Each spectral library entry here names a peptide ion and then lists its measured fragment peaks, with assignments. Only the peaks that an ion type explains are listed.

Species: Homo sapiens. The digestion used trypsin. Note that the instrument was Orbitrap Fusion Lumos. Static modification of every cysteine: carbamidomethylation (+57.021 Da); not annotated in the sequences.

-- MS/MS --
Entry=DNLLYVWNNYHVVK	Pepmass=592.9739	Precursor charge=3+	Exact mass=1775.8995
Mass;intensity;Ion
136.08;44;immonium Y
147.11;14;y1
159.09;20;immonium W
199.18;10;int(LL-CO)
202.08;13;a2
212.07;14;b2-H2O
213.05;17;b2-NH3
227.18;12;int(LL)
230.08;100;b2
235.14;40;int(YV-CO)
246.18;11;y2
249.16;28;int(LY-CO)
263.14;11;int(YV)
277.15;23;int(LY)
343.16;25;b3
345.25;9;y3
482.31;12;y4
521.76;18;y8-NH3++
530.27;17;y8++
661.34;9;y10++
759.42;16;y6
873.46;36;y7
1042.51;9;y8-NH3
1059.54;49;y8
1158.61;8;y9
Probability correct: 99%

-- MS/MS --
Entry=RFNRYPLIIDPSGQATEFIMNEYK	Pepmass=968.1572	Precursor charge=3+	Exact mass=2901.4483
Mass;intensity;Ion
120.08;3;immonium F
129.10;3;y1-H2O
136.08;5;immonium Y
147.11;6;y1
310.18;11;y2
375.13;3;int(MNE)
421.21;3;y3-H2O
530.81;4;b8++
553.26;3;y4
587.35;3;b9++
636.35;6;b10-NH3++
644.86;100;b10++
684.30;6;y5
736.90;3;b12++
829.44;3;b14++
829.95;3;b14++ M+1
864.96;4;b15++
930.49;3;b7-NH3
962.49;3;parent-NH3+++
980.01;10;b17++
1053.54;13;b18++
1110.08;7;b19++
1175.60;4;b20++
1271.69;6;b10-NH3
1288.71;10;b10
1297.15;7;b22++
1614.75;10;y14
Probability correct: 99%

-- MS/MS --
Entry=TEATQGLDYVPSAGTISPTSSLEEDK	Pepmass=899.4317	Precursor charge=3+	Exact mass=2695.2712
Mass;intensity;Ion
136.08;16;immonium Y
157.10;14;int(PS-CO)
167.08;11;int(PS-H2O)
185.09;21;int(PS)
203.10;16;a2
231.10;32;b2
238.12;23;int(PSA-H2O)
256.13;11;int(PSA)
262.14;15;y2
286.14;10;int(GLD)
302.13;18;b3
313.15;15;int(PSAG)
373.17;16;y3-H2O
385.17;10;b4-H2O
414.20;24;int(QGLD)
503.24;22;y9++
520.23;17;y4
570.25;9;b6-H2O
633.31;9;y5
720.34;18;y6
800.89;14;y16-H2O++
807.37;20;y7
809.89;16;y16++
816.37;20;b8
908.42;17;y8
961.42;9;b9-H2O
979.44;16;b9
1005.47;95;y9
1060.50;12;b10-H2O
1078.50;20;b10
1092.51;100;y10
1205.59;20;y11
1363.66;15;y13
1600.78;12;y16-H2O
1618.78;11;y16
Probability correct: 99%

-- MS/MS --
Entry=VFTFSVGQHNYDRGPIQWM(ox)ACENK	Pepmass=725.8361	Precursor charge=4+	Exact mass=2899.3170
Mass;intensity;Ion
120.08;76;immonium F
129.10;21;y1-H2O
147.11;10;y1
159.09;7;immonium W
219.15;100;a2
221.13;41;int(FT-CO)
231.11;9;int(FT-H2O)
247.14;38;b2
249.12;27;int(FT)
261.16;21;y2
372.19;8;y3-H2O
550.23;8;y4
621.27;9;y5
740.66;7;y18+++
768.30;10;y6
802.70;23;y20+++
803.03;42;y20+++ M+1
851.72;25;y21+++
885.40;43;y22+++
949.41;10;y15++
1017.95;19;y16++
1078.49;19;y18-CH4SO++
1110.49;13;y18++
1110.99;21;y18++ M+1
1160.02;9;y19++
Probability correct: 99%